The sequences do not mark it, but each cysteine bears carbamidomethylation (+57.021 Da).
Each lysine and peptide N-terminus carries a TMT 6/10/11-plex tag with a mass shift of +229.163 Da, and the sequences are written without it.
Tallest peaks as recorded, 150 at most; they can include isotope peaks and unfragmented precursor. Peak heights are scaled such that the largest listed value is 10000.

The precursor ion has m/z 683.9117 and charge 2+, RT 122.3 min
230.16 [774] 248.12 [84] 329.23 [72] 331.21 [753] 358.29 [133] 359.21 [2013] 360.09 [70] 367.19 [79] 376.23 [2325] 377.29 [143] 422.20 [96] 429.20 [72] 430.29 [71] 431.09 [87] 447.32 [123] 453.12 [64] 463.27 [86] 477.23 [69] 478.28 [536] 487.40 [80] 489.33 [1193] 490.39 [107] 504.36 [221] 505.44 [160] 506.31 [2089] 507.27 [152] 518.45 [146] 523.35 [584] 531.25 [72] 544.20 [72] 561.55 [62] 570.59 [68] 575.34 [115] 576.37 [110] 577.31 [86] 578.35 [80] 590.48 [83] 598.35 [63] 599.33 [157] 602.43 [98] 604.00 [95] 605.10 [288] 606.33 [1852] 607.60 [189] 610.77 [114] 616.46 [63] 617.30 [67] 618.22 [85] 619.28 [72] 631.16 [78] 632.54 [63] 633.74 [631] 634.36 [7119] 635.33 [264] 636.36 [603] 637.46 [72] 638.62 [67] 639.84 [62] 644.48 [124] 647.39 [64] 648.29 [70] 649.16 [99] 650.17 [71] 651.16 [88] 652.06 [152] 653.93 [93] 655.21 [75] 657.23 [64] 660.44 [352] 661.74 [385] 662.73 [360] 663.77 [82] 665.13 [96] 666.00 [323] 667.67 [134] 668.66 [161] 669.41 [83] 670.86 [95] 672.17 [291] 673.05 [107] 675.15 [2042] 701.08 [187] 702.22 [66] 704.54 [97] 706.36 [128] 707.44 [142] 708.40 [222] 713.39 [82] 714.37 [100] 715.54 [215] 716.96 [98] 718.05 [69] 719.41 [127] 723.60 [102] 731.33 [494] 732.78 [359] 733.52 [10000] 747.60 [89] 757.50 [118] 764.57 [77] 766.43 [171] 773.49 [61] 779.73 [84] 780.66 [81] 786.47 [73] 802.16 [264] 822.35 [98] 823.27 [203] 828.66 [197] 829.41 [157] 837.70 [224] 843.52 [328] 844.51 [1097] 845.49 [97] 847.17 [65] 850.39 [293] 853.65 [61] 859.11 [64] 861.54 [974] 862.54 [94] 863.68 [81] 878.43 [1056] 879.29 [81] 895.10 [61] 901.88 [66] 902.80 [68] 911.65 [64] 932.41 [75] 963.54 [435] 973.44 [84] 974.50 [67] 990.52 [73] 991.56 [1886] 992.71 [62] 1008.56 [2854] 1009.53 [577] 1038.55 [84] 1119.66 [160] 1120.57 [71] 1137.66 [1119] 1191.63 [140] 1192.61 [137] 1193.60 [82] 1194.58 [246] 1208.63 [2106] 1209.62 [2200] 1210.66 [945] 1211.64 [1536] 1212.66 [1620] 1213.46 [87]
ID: EFQPFLK [confident]
Modified residues: only the fixed ones
Chemical formula: C61[13C]8H105N11[15N]2O15
Mass error: +1.9 ppm
Source protein: Interferon-induced helicase C domain-containing protein 1 (IFIH1, Q9BYX4)
Location: 376-382
Precursor neutral mass: 1365.809 Da
Order taken from the database: none
Matched peaks: 331.21 a1 | 359.21 b1 | 360.09 b1 isotope | 376.23 y1 | 377.29 y1 isotope | 478.28 a2 | 489.33 y2 | 490.39 y2 isotope | 506.31 b2 | 507.27 b2 isotope | 606.33 a3 | 634.36 b3 | 635.33 b3 isotope | 636.36 y3 | 637.46 y3 isotope | 675.15 precursor-18^2 | 715.54 y4-18 | 731.33 b4 | 733.52 y4 | 843.52 y5-18 | 844.51 y5-17 | 845.49 y5-17 isotope | 850.39 a5 | 861.54 y5 | 862.54 y5 isotope | 878.43 b5 | 879.29 b5 isotope | 963.54 a6 | 991.56 b6 | 992.71 b6 isotope | 1008.56 y6 | 1009.53 y6 isotope

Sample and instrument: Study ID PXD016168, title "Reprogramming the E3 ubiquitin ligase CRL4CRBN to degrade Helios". organism=Homo sapiens. Recorded for this sample: run type: fraction series; strain: Jurkat; material: cells; health: T-cell acute lymphoblastic leukemia cell line; time: 4 hours; tmt channels: vehicle (DMSO) x3, ALV1 1 µM, ALV2 1 µM; fraction: 4. The protein sample was treated with trypsin for digestion. Spectra were acquired by CID fragmentation; the instrument was Orbitrap Fusion Lumos. The fragment scans are low resolution (about ±0.5 m/z).